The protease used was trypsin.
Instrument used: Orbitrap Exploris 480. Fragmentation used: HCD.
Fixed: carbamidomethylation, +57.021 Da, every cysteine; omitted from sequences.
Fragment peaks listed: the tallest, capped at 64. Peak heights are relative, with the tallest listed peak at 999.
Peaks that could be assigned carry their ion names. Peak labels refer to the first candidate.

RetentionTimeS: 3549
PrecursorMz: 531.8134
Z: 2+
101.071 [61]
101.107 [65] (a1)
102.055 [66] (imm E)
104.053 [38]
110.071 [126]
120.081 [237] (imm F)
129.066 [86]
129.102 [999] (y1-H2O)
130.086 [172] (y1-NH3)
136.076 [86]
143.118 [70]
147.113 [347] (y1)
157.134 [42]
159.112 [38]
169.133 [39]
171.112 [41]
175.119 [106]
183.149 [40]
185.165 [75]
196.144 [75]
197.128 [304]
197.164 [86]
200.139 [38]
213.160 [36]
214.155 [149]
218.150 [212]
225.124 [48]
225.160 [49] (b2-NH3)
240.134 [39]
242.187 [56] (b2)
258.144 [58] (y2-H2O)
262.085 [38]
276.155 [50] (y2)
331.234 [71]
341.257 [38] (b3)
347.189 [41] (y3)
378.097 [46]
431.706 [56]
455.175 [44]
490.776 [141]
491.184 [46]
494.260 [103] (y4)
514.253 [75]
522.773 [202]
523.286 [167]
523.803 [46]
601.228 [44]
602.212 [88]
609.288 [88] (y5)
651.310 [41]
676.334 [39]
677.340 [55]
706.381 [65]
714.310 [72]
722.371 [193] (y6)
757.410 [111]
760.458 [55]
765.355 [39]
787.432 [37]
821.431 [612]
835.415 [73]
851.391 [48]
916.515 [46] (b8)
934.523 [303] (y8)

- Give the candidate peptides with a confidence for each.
  KLVLDFAEK
Match confidence: 99%

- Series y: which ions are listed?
  y1, y2, y3, y4, y5, y6 and y8.